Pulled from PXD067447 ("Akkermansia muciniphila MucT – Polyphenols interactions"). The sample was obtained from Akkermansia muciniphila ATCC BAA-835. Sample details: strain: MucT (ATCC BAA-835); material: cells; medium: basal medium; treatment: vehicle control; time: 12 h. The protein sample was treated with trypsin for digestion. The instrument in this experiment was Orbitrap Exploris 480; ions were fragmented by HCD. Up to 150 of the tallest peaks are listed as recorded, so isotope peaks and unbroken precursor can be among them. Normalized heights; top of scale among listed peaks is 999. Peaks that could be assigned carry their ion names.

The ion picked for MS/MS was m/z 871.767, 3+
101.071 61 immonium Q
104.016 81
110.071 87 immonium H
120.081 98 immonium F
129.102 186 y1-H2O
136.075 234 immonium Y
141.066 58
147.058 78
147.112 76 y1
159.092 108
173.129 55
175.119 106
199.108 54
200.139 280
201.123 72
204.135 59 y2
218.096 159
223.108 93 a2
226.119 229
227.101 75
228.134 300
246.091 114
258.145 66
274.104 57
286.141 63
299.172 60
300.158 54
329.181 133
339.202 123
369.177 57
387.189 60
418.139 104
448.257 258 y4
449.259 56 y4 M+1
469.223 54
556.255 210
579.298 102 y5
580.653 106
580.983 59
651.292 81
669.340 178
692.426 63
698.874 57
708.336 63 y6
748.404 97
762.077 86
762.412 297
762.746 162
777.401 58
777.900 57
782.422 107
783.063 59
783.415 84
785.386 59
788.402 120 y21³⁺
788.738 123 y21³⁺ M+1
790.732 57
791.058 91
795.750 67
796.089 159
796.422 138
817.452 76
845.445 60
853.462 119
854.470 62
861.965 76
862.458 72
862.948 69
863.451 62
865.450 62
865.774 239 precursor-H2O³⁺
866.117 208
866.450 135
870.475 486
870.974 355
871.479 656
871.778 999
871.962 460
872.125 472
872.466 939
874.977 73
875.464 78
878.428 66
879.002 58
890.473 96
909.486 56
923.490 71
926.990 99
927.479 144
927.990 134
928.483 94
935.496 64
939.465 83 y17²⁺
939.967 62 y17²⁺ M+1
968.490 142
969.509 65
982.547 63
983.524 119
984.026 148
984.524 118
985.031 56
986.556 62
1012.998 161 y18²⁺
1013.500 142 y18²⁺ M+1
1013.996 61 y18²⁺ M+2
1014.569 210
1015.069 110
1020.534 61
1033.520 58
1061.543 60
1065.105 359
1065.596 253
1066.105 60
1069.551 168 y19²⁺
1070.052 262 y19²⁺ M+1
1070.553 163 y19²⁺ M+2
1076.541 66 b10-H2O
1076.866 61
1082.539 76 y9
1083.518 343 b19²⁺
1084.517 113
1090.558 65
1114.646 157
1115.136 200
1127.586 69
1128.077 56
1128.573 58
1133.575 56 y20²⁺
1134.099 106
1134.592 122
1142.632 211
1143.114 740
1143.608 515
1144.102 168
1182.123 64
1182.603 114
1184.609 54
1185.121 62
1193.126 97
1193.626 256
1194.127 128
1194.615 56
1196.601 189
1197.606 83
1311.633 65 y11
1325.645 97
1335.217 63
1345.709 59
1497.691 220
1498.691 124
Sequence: YSPQLFVTASHATQFNLEMPFGK, probability 98%
PTMs: none; Formula: C121H177N29O34S; Calculated mass: 2612.2733 Da; Share of listed intensity explained: 17%; Bonds covered: 12 of 22; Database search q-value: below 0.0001
Apparently also in the isolation window: NLTPEQLKGRLEELLNISSSNEK [z=3] - b2 228.134, b3 329.181, y6 651.292, b7 796.422, y8 878.428